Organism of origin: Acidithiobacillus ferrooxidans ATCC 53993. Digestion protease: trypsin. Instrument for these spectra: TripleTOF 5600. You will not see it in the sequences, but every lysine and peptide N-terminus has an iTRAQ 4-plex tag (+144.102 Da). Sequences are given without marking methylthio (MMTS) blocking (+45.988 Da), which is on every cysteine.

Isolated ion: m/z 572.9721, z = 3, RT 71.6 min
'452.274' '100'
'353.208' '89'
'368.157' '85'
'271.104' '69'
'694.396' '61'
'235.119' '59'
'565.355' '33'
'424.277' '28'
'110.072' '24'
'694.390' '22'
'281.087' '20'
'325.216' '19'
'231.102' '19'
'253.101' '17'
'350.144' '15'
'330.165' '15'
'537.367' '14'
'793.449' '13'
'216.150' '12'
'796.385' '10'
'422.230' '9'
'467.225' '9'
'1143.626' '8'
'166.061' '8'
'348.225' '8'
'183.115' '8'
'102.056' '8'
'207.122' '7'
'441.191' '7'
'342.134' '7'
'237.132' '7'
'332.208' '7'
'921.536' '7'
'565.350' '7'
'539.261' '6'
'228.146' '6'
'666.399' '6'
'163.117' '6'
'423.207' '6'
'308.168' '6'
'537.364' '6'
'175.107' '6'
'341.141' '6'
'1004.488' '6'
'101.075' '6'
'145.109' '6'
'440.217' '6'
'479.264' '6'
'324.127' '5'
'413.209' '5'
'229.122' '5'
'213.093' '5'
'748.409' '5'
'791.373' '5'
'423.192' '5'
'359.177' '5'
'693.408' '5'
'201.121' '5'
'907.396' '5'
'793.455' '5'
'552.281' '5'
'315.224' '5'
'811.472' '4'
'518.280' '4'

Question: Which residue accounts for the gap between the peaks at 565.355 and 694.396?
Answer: Between the peaks lies a gap of 129.041, matching glutamate (E), for which the residue mass is 129.043.

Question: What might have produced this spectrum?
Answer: AHVIEVQTEVVPHD (prob. 0.99)

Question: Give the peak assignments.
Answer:
- 102.056: E immonium
- 110.072: H immonium
- 145.109: whole tag
- 207.122: int(PH-CO)
- 216.150: b1
- 235.119: int(PH)
- 271.104: y2
- 325.216: a2
- 330.165: int(TEV)
- 350.144: y3-H2O
- 353.208: b2
- 368.157: y3
- 424.277: a3
- 452.274: b3
- 467.225: y4
- 479.264: int(HVIE)
- 537.364: a4
- 565.355: b4
- 694.396: b5
- 793.455: b6
- 796.385: y7
- 921.536: b7